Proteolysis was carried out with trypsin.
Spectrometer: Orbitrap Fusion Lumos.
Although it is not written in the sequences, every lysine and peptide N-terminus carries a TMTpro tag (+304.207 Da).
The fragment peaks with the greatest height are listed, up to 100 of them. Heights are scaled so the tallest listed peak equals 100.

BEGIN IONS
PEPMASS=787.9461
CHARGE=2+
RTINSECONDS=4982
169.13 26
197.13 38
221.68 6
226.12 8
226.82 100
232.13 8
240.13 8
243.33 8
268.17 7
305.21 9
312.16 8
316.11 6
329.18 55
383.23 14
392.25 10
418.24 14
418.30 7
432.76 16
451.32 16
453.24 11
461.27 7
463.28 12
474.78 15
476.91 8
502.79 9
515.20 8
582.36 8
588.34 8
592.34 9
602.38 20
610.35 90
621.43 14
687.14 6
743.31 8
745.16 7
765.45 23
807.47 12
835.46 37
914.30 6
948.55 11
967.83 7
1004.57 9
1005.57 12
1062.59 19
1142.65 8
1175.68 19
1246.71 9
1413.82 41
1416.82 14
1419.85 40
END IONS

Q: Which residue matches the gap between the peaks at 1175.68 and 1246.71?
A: For a gap of 71.03, the match is alanine (A), with residue mass 71.04.

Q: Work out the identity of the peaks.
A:
610.35  b3
329.18  y3
835.46  b5
1062.59  b7
1175.68  b8
463.28  b2
807.47  a5
453.24  int. PQLN
948.55  b6
592.34  b3-H2O
305.21  whole tag
1246.71  b9
312.16  y3-NH3
582.36  a3
232.13  y2
268.17  int. APV

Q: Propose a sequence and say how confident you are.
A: GTFPQLNLAPVN [firm, 99%]

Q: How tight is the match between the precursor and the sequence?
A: The calculated m/z is 787.9467, so the error is -0.8 ppm.

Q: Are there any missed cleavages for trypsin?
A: None.